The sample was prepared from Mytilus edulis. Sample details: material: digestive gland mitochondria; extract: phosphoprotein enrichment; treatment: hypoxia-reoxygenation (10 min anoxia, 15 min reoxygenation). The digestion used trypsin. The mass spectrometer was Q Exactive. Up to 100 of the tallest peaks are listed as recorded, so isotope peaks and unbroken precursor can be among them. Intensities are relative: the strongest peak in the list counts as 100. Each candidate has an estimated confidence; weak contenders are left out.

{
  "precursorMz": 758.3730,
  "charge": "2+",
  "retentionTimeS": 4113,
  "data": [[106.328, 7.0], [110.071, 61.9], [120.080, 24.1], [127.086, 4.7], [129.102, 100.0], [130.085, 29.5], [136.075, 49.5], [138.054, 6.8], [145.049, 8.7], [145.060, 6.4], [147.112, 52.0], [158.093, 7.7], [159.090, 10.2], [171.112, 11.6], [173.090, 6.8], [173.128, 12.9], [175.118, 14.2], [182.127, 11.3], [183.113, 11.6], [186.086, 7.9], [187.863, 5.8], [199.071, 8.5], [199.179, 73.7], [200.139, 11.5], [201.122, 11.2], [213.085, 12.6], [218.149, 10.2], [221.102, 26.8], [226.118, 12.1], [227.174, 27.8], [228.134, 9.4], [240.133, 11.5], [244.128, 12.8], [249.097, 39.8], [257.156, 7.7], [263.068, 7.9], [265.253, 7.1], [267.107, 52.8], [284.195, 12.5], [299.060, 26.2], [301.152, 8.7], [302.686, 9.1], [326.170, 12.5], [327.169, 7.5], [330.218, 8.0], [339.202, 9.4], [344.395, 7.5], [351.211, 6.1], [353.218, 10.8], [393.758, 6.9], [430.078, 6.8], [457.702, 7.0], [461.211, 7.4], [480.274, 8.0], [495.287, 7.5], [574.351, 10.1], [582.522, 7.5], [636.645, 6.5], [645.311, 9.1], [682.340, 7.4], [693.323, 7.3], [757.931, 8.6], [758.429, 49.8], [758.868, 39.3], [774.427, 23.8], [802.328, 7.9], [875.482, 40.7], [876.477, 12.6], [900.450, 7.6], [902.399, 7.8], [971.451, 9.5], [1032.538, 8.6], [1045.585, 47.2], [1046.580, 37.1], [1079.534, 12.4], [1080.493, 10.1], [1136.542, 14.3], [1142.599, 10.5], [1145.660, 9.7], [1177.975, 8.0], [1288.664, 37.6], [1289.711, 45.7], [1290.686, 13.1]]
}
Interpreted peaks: 147.112 y_1, 218.149 y_2, 480.274 y_4, 1079.534 y_9, 1136.542 y_10, 267.107 b_2, 693.323 b_6, 129.102 y_1-18, 130.085 y_1-17, 200.139 y_2-18, 201.122 y_2-17, 249.097 b_2-18, 110.071 imm H, 136.075 imm Y
Peptide candidates:
#1 EHLGQQLDDYVAK | 0.99
Molecular formula: C66H102N18O23 | Error: -3.3 ppm | Stretches of unproven order: E1-H2, L7-D9, Y10-V11